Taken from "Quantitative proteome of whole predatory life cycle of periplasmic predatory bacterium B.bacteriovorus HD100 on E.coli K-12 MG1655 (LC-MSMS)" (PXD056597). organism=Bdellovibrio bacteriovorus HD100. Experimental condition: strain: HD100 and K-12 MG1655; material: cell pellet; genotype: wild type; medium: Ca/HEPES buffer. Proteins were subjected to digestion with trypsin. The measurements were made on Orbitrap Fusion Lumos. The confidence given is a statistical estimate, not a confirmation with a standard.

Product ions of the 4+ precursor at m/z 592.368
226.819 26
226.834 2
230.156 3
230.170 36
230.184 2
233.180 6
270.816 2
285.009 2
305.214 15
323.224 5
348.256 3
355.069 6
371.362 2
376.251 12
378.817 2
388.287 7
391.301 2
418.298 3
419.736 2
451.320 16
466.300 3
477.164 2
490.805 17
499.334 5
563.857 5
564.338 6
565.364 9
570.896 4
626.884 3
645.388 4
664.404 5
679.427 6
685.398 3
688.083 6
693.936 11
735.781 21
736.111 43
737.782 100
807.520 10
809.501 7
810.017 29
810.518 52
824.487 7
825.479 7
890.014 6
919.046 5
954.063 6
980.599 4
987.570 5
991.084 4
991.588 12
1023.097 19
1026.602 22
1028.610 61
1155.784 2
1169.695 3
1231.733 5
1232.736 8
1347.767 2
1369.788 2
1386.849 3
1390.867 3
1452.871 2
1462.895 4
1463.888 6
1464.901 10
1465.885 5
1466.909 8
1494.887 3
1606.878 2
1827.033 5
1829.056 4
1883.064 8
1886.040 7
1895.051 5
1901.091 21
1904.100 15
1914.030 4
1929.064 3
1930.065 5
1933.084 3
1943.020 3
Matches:
1. [TMTpro]-AGK[TMTpro]DFLEK[TMTpro]NK[TMTpro]: 0.90
Modifications: a TMTpro tag on the N-terminus, a TMTpro tag on K3, a TMTpro tag on K8 and a TMTpro tag on K10; Elemental formula: C83[13C]28H184N18[15N]8O28; Explained intensity: 14%; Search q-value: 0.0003; Source protein: Peptidyl-prolyl cis-trans isomerase (fkpA, Q6MK44); Species: Bdellovibrio bacteriovorus; Order not fixed by the main ion series: G2-D4
Assigned peaks: {"490.805": "b4++", "451.320": "y1+", "305.214": "whole tag", "376.251": "b1+", "693.936": "y6++", "565.364": "y2+", "564.338": "b5++", "499.334": "y3++", "664.404": "y9+++", "563.857": "y4++", "980.599": "b4+", "348.256": "a1+", "685.398": "b7++", "1386.849": "y6+", "1369.788": "b7+"}